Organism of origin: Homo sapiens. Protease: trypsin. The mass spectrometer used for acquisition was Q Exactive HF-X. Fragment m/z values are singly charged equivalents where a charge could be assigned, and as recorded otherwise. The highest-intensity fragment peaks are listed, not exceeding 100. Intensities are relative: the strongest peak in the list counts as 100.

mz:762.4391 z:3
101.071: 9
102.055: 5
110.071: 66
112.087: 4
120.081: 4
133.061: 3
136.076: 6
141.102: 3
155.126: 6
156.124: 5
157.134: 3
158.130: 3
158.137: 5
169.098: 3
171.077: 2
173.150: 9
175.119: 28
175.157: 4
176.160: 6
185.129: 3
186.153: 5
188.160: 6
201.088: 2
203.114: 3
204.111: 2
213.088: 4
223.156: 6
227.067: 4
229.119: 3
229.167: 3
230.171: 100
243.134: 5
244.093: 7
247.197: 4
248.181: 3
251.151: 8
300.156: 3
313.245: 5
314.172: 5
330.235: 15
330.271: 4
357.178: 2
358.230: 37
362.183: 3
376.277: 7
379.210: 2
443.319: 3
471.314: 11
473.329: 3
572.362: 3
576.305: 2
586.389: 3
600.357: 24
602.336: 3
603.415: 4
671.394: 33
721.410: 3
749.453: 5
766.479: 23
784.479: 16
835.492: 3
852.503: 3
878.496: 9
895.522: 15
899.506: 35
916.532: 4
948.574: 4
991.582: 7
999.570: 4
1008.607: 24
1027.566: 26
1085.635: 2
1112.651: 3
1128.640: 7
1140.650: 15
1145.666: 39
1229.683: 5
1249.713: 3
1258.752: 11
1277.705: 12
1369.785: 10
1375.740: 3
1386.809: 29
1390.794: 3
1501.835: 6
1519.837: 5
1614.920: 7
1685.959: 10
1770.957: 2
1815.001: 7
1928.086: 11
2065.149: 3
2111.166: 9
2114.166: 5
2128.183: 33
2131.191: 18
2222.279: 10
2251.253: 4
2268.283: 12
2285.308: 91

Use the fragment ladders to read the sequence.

Precursor: m/z 762.4391; charge: 3+; neutral mass: 2284.295 Da.

The y-ion series, read from the C-terminus, with a start of 19.018 (water plus a proton):
y1 175.119: +156.101 = R
y3 603.415: +428.296 = a gap that fits A + K(+229.16) (order open)
y4 766.479: +163.064 = Y
y5 895.522: +129.043 = E
y6 1008.607: +113.085 = L/I
y7 1145.666: +137.059 = H
y8 1258.752: +113.086 = L/I
y9 1386.809: +128.057 = Q
y10 1501.835: +115.026 = D
y11 1614.920: +113.085 = L/I
y12 1685.959: +71.039 = A
y13 1815.001: +129.042 = E
y14 1928.086: +113.085 = L/I
What is left from the last y ion to MH+: 357.22 = Q with the terminal +229.16

b ladder as read from the N-terminus, with a proton (1.007) as the base:
b1 358.230: +357.223 = Q with the terminal +229.16
b2 471.314: +113.084 = L/I
b3 600.357: +129.043 = E
b4 671.394: +71.037 = A
b5 784.479: +113.085 = L/I
b6 899.506: +115.027 = D
b7 1027.566: +128.060 = Q
b8 1140.650: +113.084 = L/I
b9 1277.705: +137.055 = H
b10 1390.794: +113.089 = L/I
b11 1519.837: +129.043 = E

So far the sequence reads (tmt)-QLEALDQLHLEY{428.296}R, with masses in place of the unread parts. Any L could be I.

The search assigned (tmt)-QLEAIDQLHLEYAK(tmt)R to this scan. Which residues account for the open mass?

428.296 Da is AK(tmt), whose residues add up to 428.295.
Its calculated mass is 2284.295 Da, and the precursor gives 2284.295.

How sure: near certain
Peak annotations: 101.071: imm. Q | 102.055: imm. E | 110.071: imm. H | 112.087: imm. R-NH3 | 136.076: imm. Y | 157.134: internal-AI-CO | 175.119: y1+ | 185.129: internal-AI | 201.088: internal-EA | 223.156: internal-LH-CO | 229.119: internal-ID | 230.171: tag ion | 243.134: internal-LE | 244.093: internal-DQ | 251.151: internal-LH | 300.156: internal-AID | 314.172: internal-LEA | 330.235: a1+ | 357.178: internal-IDQ | 358.230: b1+ | 379.210: internal-QLH | 443.319: a2+ | 471.314: b2+ | 572.362: a3+ | 586.389: y3-NH3+ | 600.357: b3+ | 603.415: y3+ | 671.394: b4+ | 721.410: internal-EYAK(tmt) | 749.453: y4-NH3+ | 766.479: y4+ | 784.479: b5+ | 878.496: y5-NH3+ | 895.522: y5+ | 899.506: b6+ | 991.582: y6-NH3+ | 999.570: a7+ | 1008.607: y6+ | 1027.566: b7+ | 1112.651: a8+ | 1128.640: y7-NH3+ | 1140.650: b8+ | 1145.666: y7+ | 1249.713: a9+ | 1258.752: y8+ | 1277.705: b9+ | 1369.785: y9-NH3+ | 1386.809: y9+ | 1390.794: b10+ | 1501.835: y10+ | 1519.837: b11+ | 1614.920: y11+ | 1685.959: y12+ | 1815.001: y13+ | 1928.086: y14+ | 2285.308: p+